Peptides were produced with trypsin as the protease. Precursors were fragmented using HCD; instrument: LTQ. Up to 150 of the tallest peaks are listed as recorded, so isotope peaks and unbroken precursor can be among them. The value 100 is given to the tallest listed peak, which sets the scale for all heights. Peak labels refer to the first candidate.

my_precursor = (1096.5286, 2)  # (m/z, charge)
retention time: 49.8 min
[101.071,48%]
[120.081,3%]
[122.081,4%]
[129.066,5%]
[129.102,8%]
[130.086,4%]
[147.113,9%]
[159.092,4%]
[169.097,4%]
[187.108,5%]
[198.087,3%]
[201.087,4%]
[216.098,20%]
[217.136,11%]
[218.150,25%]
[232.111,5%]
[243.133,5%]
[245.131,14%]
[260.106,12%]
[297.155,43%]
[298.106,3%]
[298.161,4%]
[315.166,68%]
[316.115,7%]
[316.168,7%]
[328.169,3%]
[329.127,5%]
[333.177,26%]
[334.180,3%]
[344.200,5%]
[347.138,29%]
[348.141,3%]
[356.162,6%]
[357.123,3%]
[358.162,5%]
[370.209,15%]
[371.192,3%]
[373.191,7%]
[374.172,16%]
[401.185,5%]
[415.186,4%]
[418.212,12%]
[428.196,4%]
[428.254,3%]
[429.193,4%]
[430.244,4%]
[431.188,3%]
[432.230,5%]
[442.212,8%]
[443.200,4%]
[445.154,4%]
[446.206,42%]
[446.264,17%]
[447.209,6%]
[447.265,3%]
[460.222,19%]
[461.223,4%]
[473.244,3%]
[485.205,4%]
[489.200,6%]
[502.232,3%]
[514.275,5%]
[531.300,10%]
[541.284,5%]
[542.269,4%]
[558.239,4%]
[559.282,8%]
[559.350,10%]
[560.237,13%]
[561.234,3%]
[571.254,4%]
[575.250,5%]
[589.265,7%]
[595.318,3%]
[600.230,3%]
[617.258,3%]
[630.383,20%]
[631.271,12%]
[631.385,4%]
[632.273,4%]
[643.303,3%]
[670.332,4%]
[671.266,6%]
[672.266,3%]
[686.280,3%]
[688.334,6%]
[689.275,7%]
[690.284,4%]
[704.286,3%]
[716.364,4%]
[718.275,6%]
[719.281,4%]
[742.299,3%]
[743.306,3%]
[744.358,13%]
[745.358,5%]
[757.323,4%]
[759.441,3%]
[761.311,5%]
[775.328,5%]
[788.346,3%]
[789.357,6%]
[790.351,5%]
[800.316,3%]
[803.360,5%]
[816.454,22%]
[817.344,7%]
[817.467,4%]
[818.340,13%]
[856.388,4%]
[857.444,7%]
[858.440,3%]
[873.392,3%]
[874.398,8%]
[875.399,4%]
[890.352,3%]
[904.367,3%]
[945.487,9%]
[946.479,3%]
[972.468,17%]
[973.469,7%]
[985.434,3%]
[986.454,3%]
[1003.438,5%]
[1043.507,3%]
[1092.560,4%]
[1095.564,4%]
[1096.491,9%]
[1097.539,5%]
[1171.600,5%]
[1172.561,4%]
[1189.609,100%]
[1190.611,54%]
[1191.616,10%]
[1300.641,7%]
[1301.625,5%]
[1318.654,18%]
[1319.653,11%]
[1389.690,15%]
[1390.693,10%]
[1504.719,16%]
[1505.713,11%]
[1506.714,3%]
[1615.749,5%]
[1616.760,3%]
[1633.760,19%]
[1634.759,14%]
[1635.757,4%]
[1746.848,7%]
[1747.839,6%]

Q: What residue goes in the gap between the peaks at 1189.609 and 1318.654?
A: Taking the difference yields 129.045, in agreement with glutamate (E), residue mass 129.043.

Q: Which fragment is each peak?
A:
y1 +K	147.113
y2 +A	218.150
y3 +D	333.177
y4 +L	446.264
y5 +L	559.350
y6 +A	630.383
y8 +GE	816.454
y9 +E	945.487
y10 +F	1092.560
y11 +P	1189.609
y12 +E	1318.654
y13 +A	1389.690
y14 +D	1504.719
y15 +E	1633.760
y16 +I	1746.848
b2 +VS	187.108
b3 +Q	315.166
b4 +M	446.206
b6 +IE	688.334
b7 +D	803.360
b8 +A	874.398
b9 +E	1003.438
y1-H2O	129.102
y1-NH3	130.086
y4-H2O	428.254
y11-H2O	1171.600
y12-H2O	1300.641
y12-NH3	1301.625
y15-H2O	1615.749
b2-H2O	169.097
b3-H2O	297.155
b4-H2O	428.196
b5-H2O	541.284
b5-NH3	542.269
b8-H2O	856.388
b9-H2O	985.434
a4	418.212
internal SQ-H2O	198.087
internal AE	201.087
internal SQ	216.098
internal MI-CO	217.136
internal QM-CO	232.111
internal IE	243.133
internal MI	245.131
internal QM	260.106
internal EDA-H2O	298.106
internal EDA	316.115
internal SQM-H2O	329.127
internal SQM	347.138
internal MIE-H2O	356.162
internal IED	358.162
internal GEAL	371.192
internal QMI	373.191
internal MIE	374.172
internal EDAE	445.154
internal SQMI	460.222
internal MIED	489.200
internal QMIE	502.232
internal PFEGE	560.237
internal PFEGEA	631.271
imm Q	101.071
imm F	120.081
b3-H2O isotope	298.161
b3 isotope	316.168
y3 isotope	334.180
internal SQM isotope	348.141
b4 isotope	447.209
y4 isotope	447.265
internal SQMI isotope	461.223
y6 isotope	631.385
internal PFEGEA isotope	632.273
b8 isotope	875.399
y11 isotope	1190.611
y11 2nd isotope	1191.616
y12 isotope	1319.653
y13 isotope	1390.693
y14 isotope	1505.713
y14 2nd isotope	1506.714
y15-H2O isotope	1616.760
y15 isotope	1634.759
y15 2nd isotope	1635.757
y16 isotope	1747.839

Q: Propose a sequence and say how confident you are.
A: VSQMIEDAEPFEGEALLDAK (99%)